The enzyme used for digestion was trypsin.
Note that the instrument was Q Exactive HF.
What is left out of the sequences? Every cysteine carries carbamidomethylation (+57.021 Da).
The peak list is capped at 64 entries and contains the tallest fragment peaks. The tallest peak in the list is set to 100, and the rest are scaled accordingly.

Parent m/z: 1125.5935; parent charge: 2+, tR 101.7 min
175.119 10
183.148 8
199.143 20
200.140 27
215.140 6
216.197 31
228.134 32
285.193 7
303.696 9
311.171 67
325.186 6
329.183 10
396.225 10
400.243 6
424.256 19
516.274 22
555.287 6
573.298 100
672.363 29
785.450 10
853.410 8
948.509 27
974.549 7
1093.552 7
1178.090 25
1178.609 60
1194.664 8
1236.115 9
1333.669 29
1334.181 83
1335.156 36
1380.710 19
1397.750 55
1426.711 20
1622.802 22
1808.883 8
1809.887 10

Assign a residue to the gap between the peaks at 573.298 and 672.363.
Peak-to-peak difference 99.065; matches valine (V), residue mass 99.068.

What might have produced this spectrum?
1. NITISVNQGEFVYLVGPSGAGK (confidence 99%)

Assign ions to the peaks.
y7 573.30
b3-H2O 311.17
b2 228.13
y8 672.36
y10 948.51
a2 200.14
y16 1622.80
y6 516.27
b4-H2O 424.26
y14 1380.71
y9 785.45
b3 329.18
y18 isotope 1809.89
y18 1808.88
y12 1194.66
y7-H2O 555.29
int IT 215.14

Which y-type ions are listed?
y6, y7, y8, y9, y10, y12, y14, y16 and y18.

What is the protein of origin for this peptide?
Cell division ATP-binding protein FtsE (ftsE, A0AAX1K3Y1), residues 22 to 43.

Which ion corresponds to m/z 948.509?
m/z 948.509 is due to y10, that is, the last 10 residues (YLVGPSGAGK), charge 1+.